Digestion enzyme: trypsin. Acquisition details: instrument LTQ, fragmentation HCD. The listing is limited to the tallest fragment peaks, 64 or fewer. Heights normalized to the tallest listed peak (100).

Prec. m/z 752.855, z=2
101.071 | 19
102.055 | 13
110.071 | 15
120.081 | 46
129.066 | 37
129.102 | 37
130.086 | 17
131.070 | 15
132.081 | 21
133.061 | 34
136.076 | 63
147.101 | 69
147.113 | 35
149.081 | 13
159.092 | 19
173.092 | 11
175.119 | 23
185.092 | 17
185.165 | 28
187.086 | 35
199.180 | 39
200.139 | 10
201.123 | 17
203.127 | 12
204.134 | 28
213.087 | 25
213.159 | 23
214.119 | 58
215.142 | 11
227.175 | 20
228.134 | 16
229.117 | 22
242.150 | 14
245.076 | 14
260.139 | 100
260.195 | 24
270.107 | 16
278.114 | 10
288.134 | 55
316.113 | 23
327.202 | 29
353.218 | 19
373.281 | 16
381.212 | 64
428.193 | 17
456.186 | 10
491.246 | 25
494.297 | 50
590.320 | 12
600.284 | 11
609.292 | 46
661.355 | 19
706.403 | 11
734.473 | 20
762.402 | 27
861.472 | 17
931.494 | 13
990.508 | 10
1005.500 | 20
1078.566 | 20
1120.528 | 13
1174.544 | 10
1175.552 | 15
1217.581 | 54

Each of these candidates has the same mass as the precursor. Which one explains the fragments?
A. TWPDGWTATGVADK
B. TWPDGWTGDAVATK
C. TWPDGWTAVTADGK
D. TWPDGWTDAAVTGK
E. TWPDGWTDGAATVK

C. b and y ions matched: 9 for A, 8 for B, 11 for C, 9 for D and 8 for E.

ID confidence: 99%
Ions assigned:
mz,ion
147.113,y1
204.134,y2
491.246,y5
590.320,y6
661.355,y7
762.402,y8
1005.500,y10
1120.528,y11
1217.581,y12
609.292,y12^2
288.134,b2
129.102,y1-18
130.086,y1-17
600.284,y12-18^2
260.139,a2
270.107,PDG internal
456.186,WPDG internal
159.092,immonium W